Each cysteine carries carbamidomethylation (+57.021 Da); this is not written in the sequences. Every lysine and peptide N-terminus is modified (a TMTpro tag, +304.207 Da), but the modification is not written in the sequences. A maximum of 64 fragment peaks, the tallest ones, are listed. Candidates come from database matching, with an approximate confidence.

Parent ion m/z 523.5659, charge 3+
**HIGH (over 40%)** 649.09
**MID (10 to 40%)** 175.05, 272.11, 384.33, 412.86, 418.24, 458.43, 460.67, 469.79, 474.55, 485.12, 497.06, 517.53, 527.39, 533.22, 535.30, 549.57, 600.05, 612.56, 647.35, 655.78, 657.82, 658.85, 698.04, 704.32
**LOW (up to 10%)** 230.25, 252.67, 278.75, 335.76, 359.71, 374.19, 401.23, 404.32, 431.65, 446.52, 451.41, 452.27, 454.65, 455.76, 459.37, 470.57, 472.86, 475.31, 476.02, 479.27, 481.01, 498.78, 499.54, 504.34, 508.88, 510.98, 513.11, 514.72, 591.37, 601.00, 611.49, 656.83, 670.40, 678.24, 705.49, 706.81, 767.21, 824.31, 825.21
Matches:
* S[+79.9663]ICGPHDQDR, 99%
Mods: phosphorylation on S1
Explained intensity: 43%
Backbone bonds with an ion: 7 of 9
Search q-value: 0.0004
From protein: ATP-dependent translocase ABCB1 (Abcb1a, P21447)
Residues: 667-676
Marked peaks:
y1	175.05
y2-H2O	272.11
y5++	335.76
y6++	384.33
y7++	412.86
y3	418.24
b6-H3PO4++	469.79
b7-H3PO4++	527.39
y4	533.22
y9++	549.57
b8-H3PO4++	591.37
b3-H3PO4	647.35
b9-H3PO4++	649.09
y5	670.40
b9++	698.04
b4-H3PO4	704.32
b4-H3PO4 iso1	705.49
y6	767.21
y7	824.31
y7 iso1	825.21

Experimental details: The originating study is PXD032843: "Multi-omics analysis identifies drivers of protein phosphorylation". The sample is from Mus musculus. Sample conditions: strain: Collaborative Cross strains (mixed in multiplex); material: kidney; treatment: fasted 6 hours; extract: Fe-NTA phosphopeptide enrichment; multiplexed samples: male and female mice of 58 Collaborative Cross strains plus pooled reference. The protease used was trypsin. Frag. method: CID. Fragment m/z values are accurate only to about 0.5.